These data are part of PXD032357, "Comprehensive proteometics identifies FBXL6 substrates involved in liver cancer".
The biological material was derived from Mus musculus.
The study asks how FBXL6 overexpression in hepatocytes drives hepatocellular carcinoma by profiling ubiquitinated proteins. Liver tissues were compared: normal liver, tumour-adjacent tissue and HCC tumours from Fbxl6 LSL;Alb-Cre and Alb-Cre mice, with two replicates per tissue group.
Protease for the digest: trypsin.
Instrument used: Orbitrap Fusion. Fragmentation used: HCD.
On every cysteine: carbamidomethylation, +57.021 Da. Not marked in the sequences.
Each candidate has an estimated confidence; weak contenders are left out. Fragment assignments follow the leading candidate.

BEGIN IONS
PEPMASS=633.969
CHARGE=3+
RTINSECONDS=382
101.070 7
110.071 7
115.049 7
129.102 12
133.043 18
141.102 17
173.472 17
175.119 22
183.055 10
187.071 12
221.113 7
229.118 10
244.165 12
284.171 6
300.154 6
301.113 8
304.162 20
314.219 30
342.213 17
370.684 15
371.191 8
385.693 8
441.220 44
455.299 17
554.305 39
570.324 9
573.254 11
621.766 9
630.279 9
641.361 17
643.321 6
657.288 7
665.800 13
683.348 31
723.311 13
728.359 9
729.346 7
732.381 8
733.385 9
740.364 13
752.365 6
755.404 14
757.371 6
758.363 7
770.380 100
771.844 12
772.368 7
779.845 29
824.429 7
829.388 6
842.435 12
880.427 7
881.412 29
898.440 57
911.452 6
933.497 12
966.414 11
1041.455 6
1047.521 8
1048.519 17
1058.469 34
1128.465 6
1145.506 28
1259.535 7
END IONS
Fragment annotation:
imm. Q	101.070
imm. H	110.071
imm. C(cam)	133.043
y1	175.119
int DA	187.071
y3²⁺	221.113
int LD	229.118
int LDA	300.154
int DAN	301.113
y2	304.162
a2	314.219
b2	342.213
y6²⁺	385.693
y3	441.220
b3	455.299
y4	554.305
b4	570.324
y9²⁺	573.254
y10-NH3²⁺	621.766
y10²⁺	630.279
b5	641.361
y11-NH3²⁺	657.288
y11²⁺	665.800
y5	683.348
y12²⁺	723.311
y6-H2O	752.365
b6	755.404
y6	770.380
y13²⁺	779.845
b7-H2O	824.429
y14²⁺	829.388
b7	842.435
y7-H2O	880.427
y7-NH3	881.412
y7	898.440
y8-NH3	1041.455
y8	1058.469
y9-NH3	1128.465
y9	1145.506
y10	1259.535
Top candidate: K[GG]VLDANSCQSELHER
ID confidence: 99%
Lower-ranked matches: none
Chemical formula: C76H126N26O29S
Monoisotopic mass: 1898.8905 Da
Intensity explained: 75%
Cleavages seen: 14 of 14
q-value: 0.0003
Precursor neutral mass: 1898.885 Da
Order taken from the database: none